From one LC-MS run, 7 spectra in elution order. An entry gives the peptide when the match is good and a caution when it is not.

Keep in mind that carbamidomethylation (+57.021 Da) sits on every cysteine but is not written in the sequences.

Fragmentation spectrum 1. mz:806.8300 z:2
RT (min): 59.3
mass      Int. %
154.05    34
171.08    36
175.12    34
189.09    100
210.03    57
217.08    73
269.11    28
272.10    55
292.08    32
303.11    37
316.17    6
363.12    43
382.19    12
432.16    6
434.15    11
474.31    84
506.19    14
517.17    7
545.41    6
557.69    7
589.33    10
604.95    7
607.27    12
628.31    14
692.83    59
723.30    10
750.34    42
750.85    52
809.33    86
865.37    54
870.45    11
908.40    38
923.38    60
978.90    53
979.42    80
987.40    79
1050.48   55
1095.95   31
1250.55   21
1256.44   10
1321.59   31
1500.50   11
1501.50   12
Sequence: MCAAEAAVSDD[-18.0106]SFEK
Assignment confidence: 0.50
Competing matches: MCAAEAAVSD[-18.0106]DSFEK (0.15); MCAAEAAVSDDSFE[-18.0106]K (0.10); MCAAEAAVSDDS[-18.0106]FEK (0.10)
These differ only in where the modification sits.
Peak assignments for the first candidate: {"b2": 292.08, "int. CAA": 303.11, "b3": 363.12, "int. CAAE": 432.16, "b4": 434.15, "y5": 607.27, "y7": 809.33, "y8": 908.40, "y9": 979.42, "y10": 1050.48, "y12": 1250.55, "y13": 1321.59}

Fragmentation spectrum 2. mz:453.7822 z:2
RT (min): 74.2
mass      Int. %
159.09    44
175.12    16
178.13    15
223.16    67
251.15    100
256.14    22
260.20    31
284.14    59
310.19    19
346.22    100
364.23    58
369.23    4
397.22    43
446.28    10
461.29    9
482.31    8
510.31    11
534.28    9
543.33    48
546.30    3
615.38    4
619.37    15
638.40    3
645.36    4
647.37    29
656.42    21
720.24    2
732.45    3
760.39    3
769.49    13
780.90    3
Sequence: HLLPWLK
Assignment confidence: 0.99
Modified residues: none
Bond coverage: 5 of 6
Specificity: one end was not made by the enzyme
Peak assignments: {"imm(W)": 159.09, "a2": 223.16, "b2": 251.15, "int. PW-28": 256.14, "y2": 260.20, "int. PW": 284.14, "b3-18": 346.22, "b3": 364.23, "int. LPW": 397.22, "y3": 446.28, "b4": 461.29, "int. LLPW": 510.31, "y4": 543.33, "a5": 619.37, "b5": 647.37, "y5": 656.42, "y6": 769.49}

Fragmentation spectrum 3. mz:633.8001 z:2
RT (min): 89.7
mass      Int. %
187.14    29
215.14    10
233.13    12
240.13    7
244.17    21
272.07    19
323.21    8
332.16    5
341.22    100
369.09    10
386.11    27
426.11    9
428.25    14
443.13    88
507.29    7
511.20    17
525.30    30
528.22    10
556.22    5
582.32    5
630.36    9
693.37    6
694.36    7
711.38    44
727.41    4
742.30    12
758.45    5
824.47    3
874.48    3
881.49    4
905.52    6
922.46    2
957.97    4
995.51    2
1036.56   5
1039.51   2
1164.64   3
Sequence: CQ[-17.0265]NGIWPSPPK
Assignment confidence: 0.50
Competing matches: CQN[-17.0265]GIWPSPPK (0.20)
These differ only in where the modification sits.
Peak assignments for the first candidate: {"y2": 244.17, "b2": 272.07, "y3-18": 323.21, "y3": 341.22, "b3-17": 369.09, "b3": 386.11, "b4-17": 426.11, "y4": 428.25, "b4": 443.13, "y5-18": 507.29, "y5": 525.30, "a5": 528.22, "b5": 556.22, "y6-18": 693.37, "y6-17": 694.36, "y6": 711.38, "b6": 742.30, "y7": 824.47, "y8": 881.49}

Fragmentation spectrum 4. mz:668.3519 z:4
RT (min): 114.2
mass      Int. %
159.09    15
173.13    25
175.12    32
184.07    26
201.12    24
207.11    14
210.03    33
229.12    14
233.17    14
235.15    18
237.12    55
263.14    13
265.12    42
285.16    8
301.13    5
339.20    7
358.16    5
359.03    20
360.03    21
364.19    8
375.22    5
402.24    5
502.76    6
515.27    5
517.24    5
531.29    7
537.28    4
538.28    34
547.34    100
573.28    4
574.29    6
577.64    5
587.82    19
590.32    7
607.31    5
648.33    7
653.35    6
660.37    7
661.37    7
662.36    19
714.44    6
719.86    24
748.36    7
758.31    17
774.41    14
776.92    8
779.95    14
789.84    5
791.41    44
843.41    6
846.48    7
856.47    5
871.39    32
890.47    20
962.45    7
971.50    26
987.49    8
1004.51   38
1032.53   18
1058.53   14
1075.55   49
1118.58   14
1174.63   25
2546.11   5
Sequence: IKSIVEEGDFITYVANVEDPFKR as its M+1 isotope
Assignment confidence: 0.99
Modified residues: none
Bond coverage: 12 of 22
Peak assignments: {"int. SI-28": 173.13, "y1": 175.12, "int. SI": 201.12, "int. VE": 229.12, "int. YV-28": 235.15, "int. TY-28": 237.12, "int. YV": 263.14, "int. TY": 265.12, "int. VAN": 285.16, "int. TYV": 364.19, "y8^2": 502.76, "y9^2": 538.28, "y4": 547.34, "y10^2": 587.82, "y5": 662.36, "y12^2": 719.86, "y6": 791.41, "b8": 856.47, "y7": 890.47, "b9": 971.50, "y8-17": 987.49, "y8": 1004.51, "y9-17": 1058.53, "y9": 1075.55, "b10": 1118.58, "y10": 1174.63}

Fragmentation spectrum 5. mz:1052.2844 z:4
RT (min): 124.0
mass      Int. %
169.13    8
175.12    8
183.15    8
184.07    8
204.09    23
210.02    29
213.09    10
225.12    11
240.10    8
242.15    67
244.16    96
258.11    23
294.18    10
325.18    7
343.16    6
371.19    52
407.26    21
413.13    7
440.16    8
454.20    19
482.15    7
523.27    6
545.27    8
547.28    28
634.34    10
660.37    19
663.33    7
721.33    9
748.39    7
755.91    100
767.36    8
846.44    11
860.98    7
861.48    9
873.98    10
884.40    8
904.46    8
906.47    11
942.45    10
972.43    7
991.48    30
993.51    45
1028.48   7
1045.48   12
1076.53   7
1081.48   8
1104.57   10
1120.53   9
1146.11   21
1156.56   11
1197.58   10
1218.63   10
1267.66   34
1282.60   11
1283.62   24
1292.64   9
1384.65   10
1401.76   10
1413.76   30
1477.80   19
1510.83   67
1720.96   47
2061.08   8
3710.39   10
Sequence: IQEMGGTVEFADVGTHQLPSGETVPLPPVILAEFERDPK as its M+2 isotope
Assignment confidence: 0.40
Competing matches: IQEMGGTVEFADVGTHQ[+0.9840]LPSGETVPLPPVILAEFERDPK as its M+1 isotope (0.20)
The 1 Da shift has two readings: isotope or deamidation.
Peak assignments for the first candidate: {"int. DP": 213.09, "b2-17": 225.12, "int. QE-18": 240.10, "b2": 242.15, "y2": 244.16, "int. QE": 258.11, "int. PPV": 294.18, "int. ADVG": 343.16, "b3": 371.19, "int. VPLP": 407.26, "y13^2": 755.91, "y15^2": 860.98, "y15^2 M+1": 861.48, "y8": 991.48, "y9": 1104.57, "y21^2": 1146.11, "b25-17^2": 1282.60, "y12": 1413.76, "y13": 1510.83, "y15": 1720.96}

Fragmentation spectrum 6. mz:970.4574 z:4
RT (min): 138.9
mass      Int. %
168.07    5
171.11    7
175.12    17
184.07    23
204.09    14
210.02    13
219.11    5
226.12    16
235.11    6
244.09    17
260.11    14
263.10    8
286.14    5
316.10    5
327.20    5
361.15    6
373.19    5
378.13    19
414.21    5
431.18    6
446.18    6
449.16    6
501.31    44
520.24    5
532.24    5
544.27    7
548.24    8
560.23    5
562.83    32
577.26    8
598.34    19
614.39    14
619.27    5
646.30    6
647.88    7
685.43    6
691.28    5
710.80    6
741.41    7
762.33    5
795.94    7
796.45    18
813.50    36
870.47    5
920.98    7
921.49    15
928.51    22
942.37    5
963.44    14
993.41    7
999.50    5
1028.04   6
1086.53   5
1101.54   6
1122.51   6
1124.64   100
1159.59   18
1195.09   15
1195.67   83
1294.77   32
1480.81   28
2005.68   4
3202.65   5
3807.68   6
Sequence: GIDQYSYDGDDFLAFDDVTMQWVAPVDQALPTKR as its M+2 isotope
Assignment confidence: 0.95
Modified residues: none
Bond coverage: 17 of 33
Peak assignments: {"b2": 171.11, "y1": 175.12, "int. AF": 219.11, "int. DF-28": 235.11, "int. DQ": 244.09, "int. MQ": 260.11, "int. DF": 263.10, "b3": 286.14, "int. PTK": 327.20, "int. TMQ": 361.15, "int. DDF": 378.13, "int. DDVT": 431.18, "int. MQW": 446.18, "y4": 501.31, "int. IDQY": 520.24, "b5-17": 560.23, "y10^2": 562.83, "b5": 577.26, "y11^2": 598.34, "y5": 614.39, "y12^2": 647.88, "y6": 685.43, "y14-18^2": 795.94, "y14-17^2": 796.45, "y7": 813.50, "y15^2": 870.47, "y16^2": 920.98, "y16^2 M+1": 921.49, "y8": 928.51, "b8": 942.37, "y18^2": 1028.04, "y10": 1124.64, "y11": 1195.67, "y12": 1294.77, "y13": 1480.81}

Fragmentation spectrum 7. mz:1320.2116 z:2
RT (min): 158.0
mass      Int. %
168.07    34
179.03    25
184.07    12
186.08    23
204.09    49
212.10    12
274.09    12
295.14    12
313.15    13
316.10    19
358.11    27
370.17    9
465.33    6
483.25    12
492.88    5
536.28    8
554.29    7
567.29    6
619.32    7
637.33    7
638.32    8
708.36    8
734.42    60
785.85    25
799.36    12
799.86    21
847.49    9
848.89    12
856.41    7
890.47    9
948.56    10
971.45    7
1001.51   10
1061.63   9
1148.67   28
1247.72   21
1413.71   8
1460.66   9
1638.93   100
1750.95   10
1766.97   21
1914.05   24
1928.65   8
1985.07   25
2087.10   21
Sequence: APNTGLTAFQPFFVSLTLPYSVIR
Assignment confidence: 0.90
Modified residues: none
Bond coverage: 11 of 23
Specificity: one end was not made by the enzyme
Peak assignments: {"int. PN": 212.10, "int. PNT-18": 295.14, "int. PNT": 313.15, "int. PNTG": 370.17, "int. PNTGL": 483.25, "b6-18": 536.28, "b6": 554.29, "b7-18": 637.33, "b7-17": 638.32, "b8-18": 708.36, "y6": 734.42, "y7": 847.49, "b9-17": 856.41, "y8": 948.56, "b10": 1001.51, "y9": 1061.63, "y10": 1148.67, "y11": 1247.72, "y14": 1638.93, "y15": 1766.97, "y16": 1914.05, "y17": 1985.07}

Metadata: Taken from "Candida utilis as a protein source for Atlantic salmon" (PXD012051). The sample is from Salmo salar. Plasma diluted to 40 µg protein, in-solution trypsin digestion, ZipTip C18 cleanup; nanoLC on 50 cm Acclaim PepMap C18 coupled to Q Exactive, DDA top-10 HCD, label-free MS1 quantification with MaxQuant. Recorded for this sample: material: blood plasma. Proteolytic enzyme: trypsin. MS used: Q Exactive.